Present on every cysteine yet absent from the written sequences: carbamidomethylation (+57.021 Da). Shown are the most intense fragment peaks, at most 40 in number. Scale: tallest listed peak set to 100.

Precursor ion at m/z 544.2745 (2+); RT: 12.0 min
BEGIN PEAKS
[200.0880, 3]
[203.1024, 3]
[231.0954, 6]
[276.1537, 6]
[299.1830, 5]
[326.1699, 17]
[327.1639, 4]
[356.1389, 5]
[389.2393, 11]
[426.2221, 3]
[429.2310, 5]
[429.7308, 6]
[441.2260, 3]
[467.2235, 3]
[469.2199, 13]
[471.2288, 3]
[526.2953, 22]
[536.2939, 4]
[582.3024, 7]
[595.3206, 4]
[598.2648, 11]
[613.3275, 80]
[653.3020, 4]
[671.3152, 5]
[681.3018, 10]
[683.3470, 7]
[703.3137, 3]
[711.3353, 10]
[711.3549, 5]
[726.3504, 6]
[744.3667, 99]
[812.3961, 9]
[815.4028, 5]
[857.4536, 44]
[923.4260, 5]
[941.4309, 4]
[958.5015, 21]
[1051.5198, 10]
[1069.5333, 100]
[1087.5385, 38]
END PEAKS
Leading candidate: ETIMSHLEK
Estimated probability: 99%
Also possible: -
Chemical formula: C46H78N12O16S
Calculated monoisotopic mass: 1086.5379 Da
Error: -3.2 ppm
Intensity explained: 69%
Backbone bonds with an ion: 8 of 8
Protein's organism: Akkermansia muciniphila
Neutral mass: 1086.534 Da
Peak labels: 744.3667 is y6 | 613.3275 is y5 | 857.4536 is y7 | 1087.5385 is prec | 526.2953 is y4 | 958.5015 is y8 | 326.1699 is b3-18 | 469.2199 is int IMSH | 389.2393 is y3 | 681.3018 is b6-18 | 812.3961 is b7 | 726.3504 is y6-18 | 231.0954 is b2 | 276.1537 is y2 | 429.7308 is y7(2+) isotope | 356.1389 is int MSH | 429.2310 is y7(2+) | 923.4260 is b8-18 | 595.3206 is y5-18 | 941.4309 is b8 | 203.1024 is a2 | 471.2288 is b8(2+) | 467.2235 is int SHLE

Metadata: Sample organism: Akkermansia muciniphila ATCC BAA-835. Proteins were proteolysed with trypsin. Note that the instrument was timsTOF Pro.